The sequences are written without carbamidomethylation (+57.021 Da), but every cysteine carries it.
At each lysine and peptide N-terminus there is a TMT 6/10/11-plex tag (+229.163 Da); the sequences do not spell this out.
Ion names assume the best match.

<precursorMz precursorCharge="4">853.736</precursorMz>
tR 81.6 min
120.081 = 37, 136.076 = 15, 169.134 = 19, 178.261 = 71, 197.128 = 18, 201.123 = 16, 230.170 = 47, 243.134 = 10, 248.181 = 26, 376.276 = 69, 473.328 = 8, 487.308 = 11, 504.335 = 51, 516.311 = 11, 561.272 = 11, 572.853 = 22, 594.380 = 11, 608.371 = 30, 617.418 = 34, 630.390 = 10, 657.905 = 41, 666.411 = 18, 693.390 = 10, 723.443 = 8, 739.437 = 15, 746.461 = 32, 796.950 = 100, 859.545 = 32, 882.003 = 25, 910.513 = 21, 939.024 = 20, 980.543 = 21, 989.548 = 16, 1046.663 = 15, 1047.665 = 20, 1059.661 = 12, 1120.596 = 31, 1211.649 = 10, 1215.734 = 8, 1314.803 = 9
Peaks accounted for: 376.276 [y1], 504.335 [y2], 617.418 [y3], 746.461 [y4], 859.545 [y5], 1059.661 [y7], 561.272 [b3], 516.311 [b5^2], 572.853 [b6^2], 1215.734 [b7], 608.371 [b7^2], 1314.803 [b8], 657.905 [b8^2], 739.437 [b9^2], 796.950 [b10^2], 882.003 [b12^2], 910.513 [b13^2], 939.024 [b14^2], 989.548 [b15^2], 1120.596 [b17^2], 487.308 [y2-NH3], 980.543 [b15-H2O^2], 1211.649 [b19-H2O^2], 201.123 [int(IS)], 243.134 [int(LE)], 120.081 [immonium F], 136.076 [immonium Y], 230.170 [cleaved tag]
Ranking:
1) SEDKIIAVYDLGGGTFDISILEIQK | 99%
Calculated monoisotopic mass: 3410.9157 Da
Cleavages seen: 18 of 24
Measured neutral mass: 3410.915 Da
Residues whose order the peaks leave open: S1-D3, K4-I5, L11-G12, F16-D17, S19-I20

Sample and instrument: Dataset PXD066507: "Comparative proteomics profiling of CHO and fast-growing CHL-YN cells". Species: Cricetulus griseus. Sample conditions: tmt channels: CHO-K1-IgG cells, CHL-YN-IgG cells, lung tissue (triplicates); fraction: 12. Protein digestion was performed with trypsin. Fragmentation by HCD; spectra measured on Orbitrap Fusion Lumos.